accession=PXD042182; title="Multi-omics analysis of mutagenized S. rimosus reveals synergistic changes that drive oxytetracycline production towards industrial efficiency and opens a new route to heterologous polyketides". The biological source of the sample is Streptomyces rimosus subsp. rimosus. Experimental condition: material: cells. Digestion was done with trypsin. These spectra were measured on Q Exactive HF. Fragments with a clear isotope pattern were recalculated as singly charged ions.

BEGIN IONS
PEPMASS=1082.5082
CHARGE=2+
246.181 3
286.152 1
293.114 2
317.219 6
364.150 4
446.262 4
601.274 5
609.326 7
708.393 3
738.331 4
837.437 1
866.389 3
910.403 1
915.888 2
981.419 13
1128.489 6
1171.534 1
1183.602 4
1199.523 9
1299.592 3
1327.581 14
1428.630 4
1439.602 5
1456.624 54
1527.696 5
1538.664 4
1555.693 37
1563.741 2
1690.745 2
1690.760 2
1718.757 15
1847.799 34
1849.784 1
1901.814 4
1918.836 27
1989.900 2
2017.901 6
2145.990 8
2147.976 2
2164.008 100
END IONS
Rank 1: REWEHQDFAQEVYEAVK (confident, 99%)
Monoisotopic mass: 2163.0021 Da
Precursor mass error: -0.1 ppm
Explained intensity: 96%
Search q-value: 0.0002
Protein's organism: Streptomyces rimosus
Neutral mass: 2163.002 Da
Marked peaks:
246.181 → y2
286.152 → b2
293.114 → internal-YE
317.219 → y3
364.150 → internal-YEA
446.262 → y4
601.274 → b4
609.326 → y5
708.393 → y6
738.331 → b5
837.437 → y7
866.389 → b6
915.888 → b14-NH3++
981.419 → b7
1128.489 → b8
1171.534 → a9
1183.602 → y10
1199.523 → b9
1299.592 → a10
1327.581 → b10
1428.630 → a11
1439.602 → b11-NH3
1456.624 → b11
1527.696 → a12
1538.664 → b12-NH3
1555.693 → b12
1563.741 → y13
1690.760 → a13
1718.757 → b13
1847.799 → b14
1901.814 → b15-NH3
1918.836 → b15
1989.900 → y16-H2O
2017.901 → b16
2164.008 → prec